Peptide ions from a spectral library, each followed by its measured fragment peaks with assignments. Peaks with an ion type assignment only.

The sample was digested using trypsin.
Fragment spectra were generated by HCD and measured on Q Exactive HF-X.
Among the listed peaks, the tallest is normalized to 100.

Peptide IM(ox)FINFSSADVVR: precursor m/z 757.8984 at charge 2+
120.083	29	immonium F
175.121	31	y1
197.131	23	b2-CH4SO
261.130	98	b2
408.198	64	b3
733.394	46	y7
880.462	44	y8
994.508	100	y9
1107.592	29	y10
1254.663	80	y11
How sure: firm, 99%